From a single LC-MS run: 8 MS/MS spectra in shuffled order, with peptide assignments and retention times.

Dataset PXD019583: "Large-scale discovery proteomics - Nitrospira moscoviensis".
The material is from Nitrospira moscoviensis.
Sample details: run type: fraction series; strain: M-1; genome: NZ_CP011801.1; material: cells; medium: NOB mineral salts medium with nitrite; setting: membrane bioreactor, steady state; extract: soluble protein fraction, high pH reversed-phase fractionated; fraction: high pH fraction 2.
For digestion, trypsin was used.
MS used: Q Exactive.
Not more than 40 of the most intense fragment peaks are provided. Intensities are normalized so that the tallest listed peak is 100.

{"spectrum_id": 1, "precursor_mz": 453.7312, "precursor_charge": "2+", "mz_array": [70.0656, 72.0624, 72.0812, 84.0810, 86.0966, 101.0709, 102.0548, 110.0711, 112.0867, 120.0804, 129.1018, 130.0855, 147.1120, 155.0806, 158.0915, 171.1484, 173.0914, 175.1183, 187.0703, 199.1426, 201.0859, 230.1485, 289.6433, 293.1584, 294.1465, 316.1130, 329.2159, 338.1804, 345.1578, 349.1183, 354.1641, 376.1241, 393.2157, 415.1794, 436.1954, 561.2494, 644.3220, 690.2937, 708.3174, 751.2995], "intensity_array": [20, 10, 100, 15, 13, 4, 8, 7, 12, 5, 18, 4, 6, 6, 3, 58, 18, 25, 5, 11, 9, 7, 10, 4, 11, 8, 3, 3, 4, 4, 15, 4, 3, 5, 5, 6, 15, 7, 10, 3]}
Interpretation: VVGEEVM(ox)K, 98%
Ion assignments:
  72.08 imm(V)
  171.15 a2+
  129.10 y1-H2O+
  644.32 y6-CH4SO+
  84.08 imm(K-NH3)
  294.15 y2+
  199.14 b2+
  708.32 y6+
  102.05 imm(E)
  316.11 GEE internal
  230.15 y2-CH4SO+
  147.11 y1+
  187.07 GE internal
  415.18 VGEE internal
  130.09 y1-NH3+
  393.22 y3+
  329.22 y3-CH4SO+
RT: 11.0 min

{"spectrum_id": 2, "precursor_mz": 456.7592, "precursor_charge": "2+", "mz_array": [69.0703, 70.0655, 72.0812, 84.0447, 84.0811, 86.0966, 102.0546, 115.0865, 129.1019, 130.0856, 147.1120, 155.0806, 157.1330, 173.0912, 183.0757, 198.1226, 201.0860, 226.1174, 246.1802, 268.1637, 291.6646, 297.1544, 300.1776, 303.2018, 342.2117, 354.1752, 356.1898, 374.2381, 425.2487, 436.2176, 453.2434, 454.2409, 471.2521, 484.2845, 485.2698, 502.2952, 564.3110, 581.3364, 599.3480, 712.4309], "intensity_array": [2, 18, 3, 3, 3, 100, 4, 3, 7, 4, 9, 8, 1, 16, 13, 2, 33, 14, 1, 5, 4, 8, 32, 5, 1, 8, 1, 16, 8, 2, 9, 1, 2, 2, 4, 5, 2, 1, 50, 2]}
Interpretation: EAIPQAGVK, 99%
Ion assignments:
  86.10 imm(L/I)
  599.35 y6+
  201.09 b2+
  300.18 y6++
  70.07 imm(P)
  374.24 y4+
  173.09 a2+
  226.12 PQ internal
  183.08 b2-H2O+
  453.24 PQAGV internal
  147.11 y1+
  354.18 PQAG internal
  297.15 PQA internal
  129.10 y1-H2O+
  502.30 y5+
  303.20 y3+
  291.66 y6-NH3++
  102.05 a1+
  485.27 y5-NH3+
  130.09 y1-NH3+
  84.08 imm(K-NH3)
  84.04 imm(E-H2O)
  72.08 imm(V)
  198.12 PQ-CO internal
  712.43 y7+
  246.18 y2+
  356.19 QAGV internal
RT: 21.2 min

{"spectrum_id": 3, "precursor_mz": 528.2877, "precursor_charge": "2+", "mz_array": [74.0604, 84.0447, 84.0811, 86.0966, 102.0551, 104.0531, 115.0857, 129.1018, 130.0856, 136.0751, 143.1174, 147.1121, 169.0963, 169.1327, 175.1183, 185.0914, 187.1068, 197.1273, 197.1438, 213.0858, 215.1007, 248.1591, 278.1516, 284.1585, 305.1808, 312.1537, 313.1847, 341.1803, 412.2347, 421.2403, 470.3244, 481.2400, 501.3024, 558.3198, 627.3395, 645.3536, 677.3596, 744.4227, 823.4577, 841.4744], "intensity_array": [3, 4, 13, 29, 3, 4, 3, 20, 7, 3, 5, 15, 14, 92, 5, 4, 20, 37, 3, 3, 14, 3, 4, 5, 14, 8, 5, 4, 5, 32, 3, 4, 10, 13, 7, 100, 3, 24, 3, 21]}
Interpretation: VDPVSGPVGTK, 99%
Ion assignments:
  645.35 y7+
  169.13 PV-CO internal
  197.13 PV internal
  421.24 y9++
  744.42 y8+
  841.47 y9+
  187.11 a2+
  129.10 y1-H2O+
  147.11 y1+
  305.18 y3+
  215.10 b2+
  84.08 imm(K-NH3)
  558.32 y6+
  501.30 y5+
  312.15 b3+
  130.09 y1-NH3+
  627.34 y7-H2O+
  284.16 a3+
  412.23 y9-H2O++
  185.09 DP-CO internal
  341.18 PVSG internal
  213.09 DP internal
  74.06 imm(T)
  248.16 y2+
  823.46 y9-H2O+
RT: 24.1 min

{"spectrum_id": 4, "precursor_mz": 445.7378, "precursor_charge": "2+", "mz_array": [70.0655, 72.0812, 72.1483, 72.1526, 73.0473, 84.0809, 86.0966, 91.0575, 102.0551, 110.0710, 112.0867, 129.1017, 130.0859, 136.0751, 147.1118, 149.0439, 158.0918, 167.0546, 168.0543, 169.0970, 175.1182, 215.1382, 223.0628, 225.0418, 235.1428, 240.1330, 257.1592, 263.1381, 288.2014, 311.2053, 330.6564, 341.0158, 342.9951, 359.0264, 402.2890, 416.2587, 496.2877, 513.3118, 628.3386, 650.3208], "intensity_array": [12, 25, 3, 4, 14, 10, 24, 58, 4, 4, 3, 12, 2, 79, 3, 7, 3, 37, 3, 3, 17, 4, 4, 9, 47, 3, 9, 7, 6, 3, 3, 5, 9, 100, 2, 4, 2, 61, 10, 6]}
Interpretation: YVDPAAVR, 99%
Ion assignments:
  136.08 imm(Y)
  513.31 y5+
  235.14 a2+
  72.08 imm(V)
  175.12 y1+
  70.07 imm(P)
  628.34 y6+
  257.16 y5++
  263.14 b2+
  416.26 y4+
  240.13 PAA internal
  158.09 y1-NH3+
  169.10 PA internal
  112.09 imm(R-NH3)
  496.29 y5-NH3+
RT: 26.1 min

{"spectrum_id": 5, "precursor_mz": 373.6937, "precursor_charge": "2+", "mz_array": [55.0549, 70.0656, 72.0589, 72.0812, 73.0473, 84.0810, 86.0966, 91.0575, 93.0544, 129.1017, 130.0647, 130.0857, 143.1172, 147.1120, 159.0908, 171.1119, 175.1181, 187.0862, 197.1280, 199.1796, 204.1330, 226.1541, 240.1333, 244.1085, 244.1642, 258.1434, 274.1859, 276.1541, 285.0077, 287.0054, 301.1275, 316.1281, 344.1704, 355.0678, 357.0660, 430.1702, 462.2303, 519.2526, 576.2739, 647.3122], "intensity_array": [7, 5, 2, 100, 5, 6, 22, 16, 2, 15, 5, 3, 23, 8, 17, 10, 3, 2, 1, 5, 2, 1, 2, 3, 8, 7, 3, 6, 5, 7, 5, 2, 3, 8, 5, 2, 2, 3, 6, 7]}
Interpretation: VAGGWEK, 99%
Ion assignments:
  72.08 imm(V)
  143.12 a2+
  159.09 imm(W)
  129.10 y1-H2O+
  171.11 b2+
  147.11 y1+
  647.31 y6+
  258.14 y2-H2O+
  576.27 y5+
  84.08 imm(K-NH3)
  276.15 y2+
  301.13 GGW internal
  519.25 y4+
  130.09 y1-NH3+
  244.11 GW internal
  462.23 y3+
  430.17 GGWE internal
  316.13 WE internal
RT: 11.8 min

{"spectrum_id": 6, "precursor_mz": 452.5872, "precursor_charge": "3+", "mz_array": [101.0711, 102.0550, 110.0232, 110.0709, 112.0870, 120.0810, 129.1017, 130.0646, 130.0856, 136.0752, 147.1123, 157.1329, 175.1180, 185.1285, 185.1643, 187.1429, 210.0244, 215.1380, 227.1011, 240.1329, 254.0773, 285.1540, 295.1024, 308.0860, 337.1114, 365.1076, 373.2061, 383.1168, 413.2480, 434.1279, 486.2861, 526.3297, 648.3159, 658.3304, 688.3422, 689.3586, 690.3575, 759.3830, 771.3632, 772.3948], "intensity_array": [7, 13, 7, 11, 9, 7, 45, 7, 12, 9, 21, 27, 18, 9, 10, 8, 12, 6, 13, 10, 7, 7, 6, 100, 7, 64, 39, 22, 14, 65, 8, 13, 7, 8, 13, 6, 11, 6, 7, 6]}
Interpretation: KQGVLAASDLPEK, 99%
Ion assignments:
  129.10 y1-H2O+
  373.21 y3+
  147.11 y1+
  413.25 b4+
  688.34 y6+
  526.33 b5+
  102.06 imm(E)
  130.09 y1-NH3+
  240.13 b2-NH3+
  486.29 y4+
  285.15 QGV internal
  101.07 imm(Q)
  130.06 y2-NH3++
  120.08 b2-H2O++
  759.38 y7+
RT: 29.9 min

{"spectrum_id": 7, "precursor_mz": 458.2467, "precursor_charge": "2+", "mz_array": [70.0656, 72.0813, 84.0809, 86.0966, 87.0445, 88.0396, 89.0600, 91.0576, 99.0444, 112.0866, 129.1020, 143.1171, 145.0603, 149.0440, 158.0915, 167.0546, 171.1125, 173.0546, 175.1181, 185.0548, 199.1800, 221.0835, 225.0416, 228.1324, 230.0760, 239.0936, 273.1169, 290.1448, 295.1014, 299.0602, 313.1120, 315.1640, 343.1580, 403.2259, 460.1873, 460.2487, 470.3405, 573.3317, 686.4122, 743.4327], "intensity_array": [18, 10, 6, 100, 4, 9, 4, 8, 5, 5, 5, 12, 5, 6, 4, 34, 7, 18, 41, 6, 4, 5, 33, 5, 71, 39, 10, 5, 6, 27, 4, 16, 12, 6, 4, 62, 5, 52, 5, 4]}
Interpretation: DGGLIGIDR, 99%
Ion assignments:
  86.10 imm(L/I)
  230.08 b3+
  460.25 y4+
  573.33 y5+
  175.12 y1+
  173.05 b2+
  315.16 a4+
  343.16 b4+
  143.12 GL-CO internal
  273.12 y2-NH3+
  88.04 a1+
  171.11 GL internal
  403.23 y3+
  112.09 imm(R-NH3)
  686.41 y6+
  228.13 GGL internal
  290.14 y2+
  145.06 a2+
  158.09 y1-NH3+
  743.43 y7+
RT: 43.8 min

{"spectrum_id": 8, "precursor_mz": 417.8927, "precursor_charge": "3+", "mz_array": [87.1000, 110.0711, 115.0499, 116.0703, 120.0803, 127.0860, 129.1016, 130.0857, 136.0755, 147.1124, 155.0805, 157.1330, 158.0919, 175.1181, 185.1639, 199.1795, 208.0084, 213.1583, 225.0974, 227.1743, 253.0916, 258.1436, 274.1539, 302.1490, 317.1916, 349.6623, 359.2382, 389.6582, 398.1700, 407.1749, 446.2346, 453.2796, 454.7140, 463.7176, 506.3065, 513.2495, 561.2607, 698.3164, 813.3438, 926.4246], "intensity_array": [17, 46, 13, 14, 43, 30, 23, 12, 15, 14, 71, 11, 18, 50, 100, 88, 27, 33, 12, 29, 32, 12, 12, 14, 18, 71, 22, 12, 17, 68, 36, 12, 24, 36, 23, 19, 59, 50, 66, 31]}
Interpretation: ILVIDHDEAAR, 99%
Ion assignments:
  185.16 LV-CO internal
  199.18 a2+
  349.66 y6++
  407.17 y7++
  813.34 y7+
  561.26 y5+
  698.32 y6+
  175.12 y1+
  110.07 imm(H)
  446.23 y4+
  463.72 y8++
  213.16 LV internal
  253.09 DH internal
  926.42 y8+
  227.17 b2+
  454.71 y8-H2O++
  513.25 y9++
  158.09 y1-NH3+
  317.19 y3+
  398.17 y7-H2O++
  225.10 DH-CO internal
RT: 30.0 min